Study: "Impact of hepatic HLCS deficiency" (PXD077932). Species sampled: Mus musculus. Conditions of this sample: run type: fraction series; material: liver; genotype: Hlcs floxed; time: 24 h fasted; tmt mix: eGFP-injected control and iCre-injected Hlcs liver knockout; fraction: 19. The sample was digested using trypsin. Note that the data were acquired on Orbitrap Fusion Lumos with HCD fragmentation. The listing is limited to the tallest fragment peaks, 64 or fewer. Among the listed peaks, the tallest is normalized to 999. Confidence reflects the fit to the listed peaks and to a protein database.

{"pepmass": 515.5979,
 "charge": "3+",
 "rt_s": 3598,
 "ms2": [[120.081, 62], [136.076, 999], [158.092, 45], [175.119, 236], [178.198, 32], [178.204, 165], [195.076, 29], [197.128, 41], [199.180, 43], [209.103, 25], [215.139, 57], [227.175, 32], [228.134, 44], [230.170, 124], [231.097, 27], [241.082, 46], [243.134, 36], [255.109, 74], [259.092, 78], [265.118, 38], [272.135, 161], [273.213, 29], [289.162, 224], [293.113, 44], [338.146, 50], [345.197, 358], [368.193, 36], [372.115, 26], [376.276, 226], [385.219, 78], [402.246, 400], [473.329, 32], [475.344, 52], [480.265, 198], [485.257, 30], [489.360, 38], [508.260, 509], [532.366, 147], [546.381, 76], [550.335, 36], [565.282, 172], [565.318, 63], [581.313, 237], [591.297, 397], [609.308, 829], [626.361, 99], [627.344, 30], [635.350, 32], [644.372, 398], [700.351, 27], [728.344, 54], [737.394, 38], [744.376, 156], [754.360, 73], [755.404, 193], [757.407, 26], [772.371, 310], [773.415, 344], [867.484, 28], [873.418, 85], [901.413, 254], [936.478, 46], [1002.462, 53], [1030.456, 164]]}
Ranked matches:
1. [+229.1629]-DYTYEELLNR (0.99)
Modified residues: a TMT 6/10/11-plex tag on the N-terminus | Monoisotopic mass: 1543.7721 Da | Intensity explained: 82% | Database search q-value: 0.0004 | Source protein: Eukaryotic translation initiation factor 2 subunit 2 (Eif2s2, Q99L45) | Residues: 171-180 | Protein's organism: Mus musculus | Precursor neutral mass: 1543.772 Da
Ions assigned:
136.076  immonium Y
158.092  y1-NH3
175.119  y1
199.180  internal-LL-CO
215.139  internal-EL-CO
227.175  internal-LL
228.134  internal-LN
230.170  whole tag
231.097  internal-EE-CO
241.082  internal-EE-H2O
243.134  internal-EL
259.092  internal-EE
265.118  internal-YT
272.135  y2-NH3
289.162  y2
293.113  internal-YE
345.197  b1
385.219  y3-NH3
402.246  y3
480.265  a2
485.257  internal-EELL
508.260  b2
581.313  a3
591.297  b3-H2O
609.308  b3
626.361  y5-H2O
627.344  y5-NH3
644.372  y5
744.376  a4
754.360  b4-H2O
755.404  y6-H2O
772.371  b4
773.415  y6
873.418  a5
901.413  b5
936.478  y7
1002.462  a6
1030.456  b6